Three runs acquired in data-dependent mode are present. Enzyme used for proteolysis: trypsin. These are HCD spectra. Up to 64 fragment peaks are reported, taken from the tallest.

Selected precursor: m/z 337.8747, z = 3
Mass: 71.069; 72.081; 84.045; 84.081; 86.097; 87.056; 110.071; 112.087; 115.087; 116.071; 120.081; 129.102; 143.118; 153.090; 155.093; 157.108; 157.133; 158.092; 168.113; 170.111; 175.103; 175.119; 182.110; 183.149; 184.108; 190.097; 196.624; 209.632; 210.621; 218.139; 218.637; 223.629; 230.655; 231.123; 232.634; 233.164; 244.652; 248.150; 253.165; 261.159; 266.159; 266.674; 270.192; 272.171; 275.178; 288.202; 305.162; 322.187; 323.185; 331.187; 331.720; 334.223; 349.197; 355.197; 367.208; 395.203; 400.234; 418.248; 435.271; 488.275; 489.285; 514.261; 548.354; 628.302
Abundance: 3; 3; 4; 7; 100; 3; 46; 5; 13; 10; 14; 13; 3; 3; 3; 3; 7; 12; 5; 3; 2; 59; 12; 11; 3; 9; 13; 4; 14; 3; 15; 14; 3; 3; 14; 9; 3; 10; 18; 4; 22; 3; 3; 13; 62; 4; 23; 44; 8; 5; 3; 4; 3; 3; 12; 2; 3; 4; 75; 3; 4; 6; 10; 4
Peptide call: HKTPIIFR (confidence 99%)
Modifications: none
Cleavages seen: 6 of 7
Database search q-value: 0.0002
Neutral mass: 1010.602 Da
Peak assignments: 175.119 is y1, 322.187 is y2, 435.271 is y3, 218.139 is y3²⁺, 548.354 is y4, 266.159 is b2, 367.208 is b3, 184.108 is b3²⁺, 232.634 is b4²⁺, 157.108 is y1-H2O, 158.092 is y1-NH3, 305.162 is y2-NH3, 418.248 is y3-NH3, 248.150 is b2-H2O, 349.197 is b3-H2O, 175.103 is b3-H2O²⁺, 223.629 is b4-H2O²⁺, 233.164 is int(IF-CO), 261.159 is int(IF), 84.081 is immonium K-NH3, 86.097 is immonium L/I, 110.071 is immonium H, 112.087 is immonium R-NH3, 120.081 is immonium F